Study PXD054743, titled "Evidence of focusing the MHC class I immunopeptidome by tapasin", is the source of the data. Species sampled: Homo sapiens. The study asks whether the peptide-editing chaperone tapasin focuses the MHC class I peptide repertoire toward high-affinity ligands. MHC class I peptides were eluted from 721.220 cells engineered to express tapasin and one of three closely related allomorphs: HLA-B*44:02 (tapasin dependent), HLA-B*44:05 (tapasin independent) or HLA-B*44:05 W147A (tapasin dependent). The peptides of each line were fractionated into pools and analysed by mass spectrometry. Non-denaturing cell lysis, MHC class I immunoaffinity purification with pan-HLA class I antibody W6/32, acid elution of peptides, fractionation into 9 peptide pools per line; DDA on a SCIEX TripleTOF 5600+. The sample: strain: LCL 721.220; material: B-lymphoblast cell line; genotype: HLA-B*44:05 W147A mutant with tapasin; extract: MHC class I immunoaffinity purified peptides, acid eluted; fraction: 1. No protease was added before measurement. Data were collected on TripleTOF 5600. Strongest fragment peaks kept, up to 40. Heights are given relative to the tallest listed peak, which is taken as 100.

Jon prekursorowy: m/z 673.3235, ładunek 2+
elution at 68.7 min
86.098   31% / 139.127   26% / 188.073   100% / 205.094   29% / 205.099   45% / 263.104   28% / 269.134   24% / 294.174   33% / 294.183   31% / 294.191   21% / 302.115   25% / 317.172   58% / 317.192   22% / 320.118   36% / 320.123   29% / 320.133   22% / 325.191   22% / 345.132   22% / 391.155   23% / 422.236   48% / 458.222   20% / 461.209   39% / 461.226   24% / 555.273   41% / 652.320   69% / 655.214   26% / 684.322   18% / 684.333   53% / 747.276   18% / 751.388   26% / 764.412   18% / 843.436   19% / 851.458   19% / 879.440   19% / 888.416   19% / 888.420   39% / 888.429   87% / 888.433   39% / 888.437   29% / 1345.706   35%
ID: QESLPPVQFDW
Assignment confidence: high
Competing matches: none found
Modifications: none
Monoisotopic mass: 1344.6350 Da
Intensity explained: 40%
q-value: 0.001
Source protein: Aftiphilin (AFTPH, Q6ULP2)
Organism: Homo sapiens
Precursor neutral mass: 1344.632 Da
Fragment annotation:
205.099: y1
320.123: y2
888.429: y7
345.132: b3
458.222: b4
555.273: b5
652.320: b6
751.388: b7
879.440: b8
302.115: y2-H2O
851.458: a8
422.236: int(PPVQ)
684.333: int(PPVQFD)
86.098: imm L/I